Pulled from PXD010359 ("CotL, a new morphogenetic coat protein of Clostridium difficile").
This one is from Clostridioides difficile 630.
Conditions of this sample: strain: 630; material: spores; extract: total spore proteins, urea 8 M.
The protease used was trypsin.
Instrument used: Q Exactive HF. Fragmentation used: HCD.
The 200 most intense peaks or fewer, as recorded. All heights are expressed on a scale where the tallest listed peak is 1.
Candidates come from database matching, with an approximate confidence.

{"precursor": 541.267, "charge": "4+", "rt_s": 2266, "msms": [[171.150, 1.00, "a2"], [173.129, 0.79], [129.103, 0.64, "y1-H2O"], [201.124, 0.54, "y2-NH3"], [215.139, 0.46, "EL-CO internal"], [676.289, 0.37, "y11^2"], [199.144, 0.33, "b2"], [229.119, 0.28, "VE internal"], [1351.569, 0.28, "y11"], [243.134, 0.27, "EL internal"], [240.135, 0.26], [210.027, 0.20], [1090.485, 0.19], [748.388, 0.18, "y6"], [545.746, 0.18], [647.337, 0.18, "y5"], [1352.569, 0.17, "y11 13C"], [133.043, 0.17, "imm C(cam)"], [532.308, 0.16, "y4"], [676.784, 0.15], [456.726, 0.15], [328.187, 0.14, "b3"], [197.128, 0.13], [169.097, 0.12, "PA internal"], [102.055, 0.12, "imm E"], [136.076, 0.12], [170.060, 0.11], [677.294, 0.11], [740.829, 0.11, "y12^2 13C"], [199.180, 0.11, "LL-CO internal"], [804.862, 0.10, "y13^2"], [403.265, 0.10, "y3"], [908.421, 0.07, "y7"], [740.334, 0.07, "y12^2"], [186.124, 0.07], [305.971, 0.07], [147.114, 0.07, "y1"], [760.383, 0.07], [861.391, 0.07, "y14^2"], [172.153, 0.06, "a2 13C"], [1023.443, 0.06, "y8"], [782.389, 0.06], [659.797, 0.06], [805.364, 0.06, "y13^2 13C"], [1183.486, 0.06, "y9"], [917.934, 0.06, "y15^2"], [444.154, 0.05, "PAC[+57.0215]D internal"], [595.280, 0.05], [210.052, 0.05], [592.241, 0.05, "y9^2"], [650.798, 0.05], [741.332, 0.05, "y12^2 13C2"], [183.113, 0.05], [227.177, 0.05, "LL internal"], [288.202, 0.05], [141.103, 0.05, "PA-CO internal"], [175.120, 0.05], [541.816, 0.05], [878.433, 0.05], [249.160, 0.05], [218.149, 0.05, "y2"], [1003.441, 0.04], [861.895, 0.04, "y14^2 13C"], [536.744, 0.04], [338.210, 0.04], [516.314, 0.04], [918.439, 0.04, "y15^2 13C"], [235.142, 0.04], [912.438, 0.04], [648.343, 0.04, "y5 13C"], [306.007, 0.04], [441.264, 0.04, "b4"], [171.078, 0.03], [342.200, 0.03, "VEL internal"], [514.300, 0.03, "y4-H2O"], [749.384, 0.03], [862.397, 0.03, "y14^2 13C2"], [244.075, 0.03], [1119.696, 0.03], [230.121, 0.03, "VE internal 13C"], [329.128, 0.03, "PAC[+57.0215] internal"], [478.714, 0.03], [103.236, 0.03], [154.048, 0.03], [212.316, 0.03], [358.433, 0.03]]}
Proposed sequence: VVELLEKPAC[+57.0215]DC[+57.0215]TDEK[+57.0215]AK - highly likely, 85%
Chemical formula: C90H152N24O33S2
From protein: Pyruvate:ferredoxin oxidoreductase (pfo, Q183B6)
Location: 933-950